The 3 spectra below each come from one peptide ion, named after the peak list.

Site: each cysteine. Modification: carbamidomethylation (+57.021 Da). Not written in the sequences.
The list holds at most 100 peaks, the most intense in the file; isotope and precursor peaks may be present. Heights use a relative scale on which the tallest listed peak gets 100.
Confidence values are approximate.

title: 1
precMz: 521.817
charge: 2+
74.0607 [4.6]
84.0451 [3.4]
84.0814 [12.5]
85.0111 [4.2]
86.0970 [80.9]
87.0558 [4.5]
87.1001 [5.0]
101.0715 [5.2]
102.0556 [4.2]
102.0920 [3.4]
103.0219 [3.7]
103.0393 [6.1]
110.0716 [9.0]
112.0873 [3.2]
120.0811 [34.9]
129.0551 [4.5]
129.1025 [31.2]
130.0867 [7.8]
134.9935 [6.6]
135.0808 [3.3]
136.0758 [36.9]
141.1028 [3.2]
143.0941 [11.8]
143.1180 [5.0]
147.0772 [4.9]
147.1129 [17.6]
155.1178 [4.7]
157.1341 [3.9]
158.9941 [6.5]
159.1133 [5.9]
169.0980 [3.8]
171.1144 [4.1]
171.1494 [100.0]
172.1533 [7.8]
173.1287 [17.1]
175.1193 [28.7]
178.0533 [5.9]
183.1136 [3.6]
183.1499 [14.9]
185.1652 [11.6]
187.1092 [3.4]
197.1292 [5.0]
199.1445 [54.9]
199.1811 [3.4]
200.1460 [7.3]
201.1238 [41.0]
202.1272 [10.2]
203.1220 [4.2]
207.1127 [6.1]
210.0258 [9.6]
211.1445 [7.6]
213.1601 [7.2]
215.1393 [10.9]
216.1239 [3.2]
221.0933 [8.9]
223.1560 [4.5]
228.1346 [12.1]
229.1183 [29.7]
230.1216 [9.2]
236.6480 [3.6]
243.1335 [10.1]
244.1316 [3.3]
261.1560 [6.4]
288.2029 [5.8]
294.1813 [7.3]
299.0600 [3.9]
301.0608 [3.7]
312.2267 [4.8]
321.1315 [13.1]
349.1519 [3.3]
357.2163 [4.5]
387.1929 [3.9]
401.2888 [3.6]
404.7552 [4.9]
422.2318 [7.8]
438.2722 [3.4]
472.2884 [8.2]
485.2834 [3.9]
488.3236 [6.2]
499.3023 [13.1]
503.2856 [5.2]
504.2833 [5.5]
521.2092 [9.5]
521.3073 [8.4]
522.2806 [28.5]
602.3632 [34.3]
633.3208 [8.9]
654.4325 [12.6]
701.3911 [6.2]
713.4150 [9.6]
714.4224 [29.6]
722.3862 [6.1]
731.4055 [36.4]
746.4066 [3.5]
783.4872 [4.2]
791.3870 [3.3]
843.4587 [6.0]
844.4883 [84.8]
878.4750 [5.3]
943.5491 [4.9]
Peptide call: VVLENSIIR, probability 99%
PTMs: none | Theoretical neutral mass: 1041.6182 Da | Share of listed intensity explained: 40% | Order not fixed by the main ion series: none
Interpreted peaks: 84.0451 imm. E-H2O, 86.0970 imm. L/I, 87.0558 imm. N, 87.1001 imm. L/I 13C, 102.0556 imm. E, 112.0873 imm. R-NH3, 171.1494 a2, 172.1533 a2 13C, 175.1193 y1, 199.1445 b2, 200.1460 b2 13C, 288.2029 y2, 312.2267 b3, 401.2888 y3, 472.2884 y8^2, 488.3236 y4, 602.3632 y5, 731.4055 y6, 844.4883 y7, 943.5491 y8

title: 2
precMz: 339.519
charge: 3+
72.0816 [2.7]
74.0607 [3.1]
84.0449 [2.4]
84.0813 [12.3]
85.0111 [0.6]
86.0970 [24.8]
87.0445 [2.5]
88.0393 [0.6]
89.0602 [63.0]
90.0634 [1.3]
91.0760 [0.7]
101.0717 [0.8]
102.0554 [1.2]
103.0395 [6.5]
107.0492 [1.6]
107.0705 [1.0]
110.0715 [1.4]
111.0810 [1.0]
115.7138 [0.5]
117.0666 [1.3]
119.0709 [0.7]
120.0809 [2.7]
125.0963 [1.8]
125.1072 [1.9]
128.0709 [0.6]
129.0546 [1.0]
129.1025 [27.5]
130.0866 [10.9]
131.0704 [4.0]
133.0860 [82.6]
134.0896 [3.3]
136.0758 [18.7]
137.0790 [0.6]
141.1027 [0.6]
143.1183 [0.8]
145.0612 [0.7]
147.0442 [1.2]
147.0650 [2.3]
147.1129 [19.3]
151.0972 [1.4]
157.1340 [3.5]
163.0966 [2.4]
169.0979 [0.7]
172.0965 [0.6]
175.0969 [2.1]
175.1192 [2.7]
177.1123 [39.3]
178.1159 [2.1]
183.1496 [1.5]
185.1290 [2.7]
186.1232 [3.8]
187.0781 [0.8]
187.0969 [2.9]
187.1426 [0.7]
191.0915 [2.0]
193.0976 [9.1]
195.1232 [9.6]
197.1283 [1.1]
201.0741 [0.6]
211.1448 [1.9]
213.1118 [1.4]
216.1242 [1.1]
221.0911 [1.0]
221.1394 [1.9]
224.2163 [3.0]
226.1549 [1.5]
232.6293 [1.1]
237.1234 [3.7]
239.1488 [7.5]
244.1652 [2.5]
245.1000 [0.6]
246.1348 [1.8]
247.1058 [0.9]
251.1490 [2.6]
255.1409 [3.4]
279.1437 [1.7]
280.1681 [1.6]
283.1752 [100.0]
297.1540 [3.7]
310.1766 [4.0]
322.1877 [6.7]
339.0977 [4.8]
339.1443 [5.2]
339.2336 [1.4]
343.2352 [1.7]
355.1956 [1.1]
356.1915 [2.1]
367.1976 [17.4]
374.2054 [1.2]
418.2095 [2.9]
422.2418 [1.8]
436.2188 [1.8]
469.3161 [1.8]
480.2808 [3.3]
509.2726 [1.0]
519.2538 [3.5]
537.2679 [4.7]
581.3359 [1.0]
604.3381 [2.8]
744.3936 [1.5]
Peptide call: SGKYTLGYK, probability 99%
PTMs: none | Theoretical neutral mass: 1015.5338 Da | Share of listed intensity explained: 26% | Order not fixed by the main ion series: S1-G2
Interpreted peaks: 74.0607 y1^2, 84.0813 imm. K-NH3, 86.0970 imm. L/I, 117.0666 a2, 129.1025 y1-H2O, 130.0866 y1-NH3, 136.0758 imm. Y, 137.0790 imm. Y 13C, 145.0612 b2, 147.1129 y1, 310.1766 y2, 367.1976 y3, 418.2095 b4-H2O, 436.2188 b4, 480.2808 y4, 509.2726 a5, 519.2538 b5-H2O, 537.2679 b5, 581.3359 y5, 744.3936 y6

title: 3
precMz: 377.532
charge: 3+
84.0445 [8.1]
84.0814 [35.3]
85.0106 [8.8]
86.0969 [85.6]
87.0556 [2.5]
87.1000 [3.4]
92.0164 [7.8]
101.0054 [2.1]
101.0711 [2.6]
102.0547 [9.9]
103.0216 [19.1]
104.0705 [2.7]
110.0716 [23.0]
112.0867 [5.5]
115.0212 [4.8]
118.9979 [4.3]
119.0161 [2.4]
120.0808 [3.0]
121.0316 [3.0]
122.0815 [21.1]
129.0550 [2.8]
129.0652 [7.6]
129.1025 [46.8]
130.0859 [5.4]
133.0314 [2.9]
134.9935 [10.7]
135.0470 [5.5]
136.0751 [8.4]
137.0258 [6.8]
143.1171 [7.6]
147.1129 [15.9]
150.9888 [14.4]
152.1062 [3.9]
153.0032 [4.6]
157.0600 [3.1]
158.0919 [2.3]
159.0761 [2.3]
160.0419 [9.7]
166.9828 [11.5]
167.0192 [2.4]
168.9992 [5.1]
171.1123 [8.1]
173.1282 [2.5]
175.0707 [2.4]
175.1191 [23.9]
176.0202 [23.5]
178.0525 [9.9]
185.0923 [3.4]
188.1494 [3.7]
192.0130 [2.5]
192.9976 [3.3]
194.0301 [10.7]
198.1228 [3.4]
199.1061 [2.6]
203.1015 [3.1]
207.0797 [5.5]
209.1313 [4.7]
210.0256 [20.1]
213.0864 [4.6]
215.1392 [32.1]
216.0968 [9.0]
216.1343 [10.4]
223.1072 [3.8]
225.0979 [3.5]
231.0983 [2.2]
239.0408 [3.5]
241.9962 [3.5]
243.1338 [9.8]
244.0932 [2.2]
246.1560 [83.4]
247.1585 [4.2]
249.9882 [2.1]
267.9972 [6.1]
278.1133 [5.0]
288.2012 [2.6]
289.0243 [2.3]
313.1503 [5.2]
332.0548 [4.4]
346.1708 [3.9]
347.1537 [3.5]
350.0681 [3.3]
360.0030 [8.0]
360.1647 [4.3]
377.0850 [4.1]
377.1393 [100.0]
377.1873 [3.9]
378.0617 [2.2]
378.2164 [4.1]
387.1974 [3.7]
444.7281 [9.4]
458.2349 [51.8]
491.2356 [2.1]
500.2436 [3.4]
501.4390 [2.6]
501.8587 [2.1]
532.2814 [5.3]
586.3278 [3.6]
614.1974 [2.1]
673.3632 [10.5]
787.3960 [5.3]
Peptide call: LETNSKPDAR, probability 99%
PTMs: none | Theoretical neutral mass: 1129.5728 Da | Share of listed intensity explained: 39% | Order not fixed by the main ion series: L1-E2, N4-S5, P7-D8
Interpreted peaks: 84.0445 imm. E-H2O, 84.0814 imm. K-NH3, 86.0969 imm. L/I, 87.0556 imm. N, 87.1000 imm. L/I 13C, 102.0547 imm. E, 112.0867 imm. R-NH3, 158.0919 y1-NH3, 175.1191 y1, 215.1392 a2, 243.1338 b2, 246.1560 y2, 247.1585 y2 13C, 444.7281 y8^2, 458.2349 y4, 500.2436 y9-H2O^2, 586.3278 y5, 673.3632 b6, 787.3960 y7

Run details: The study covers Chlamydomonas reinhardtii and Saccharomyces cerevisiae. Enzyme used for proteolysis: trypsin. Recorded on Q Exactive HF. Charge deconvolution was applied to those fragments whose charge was readable.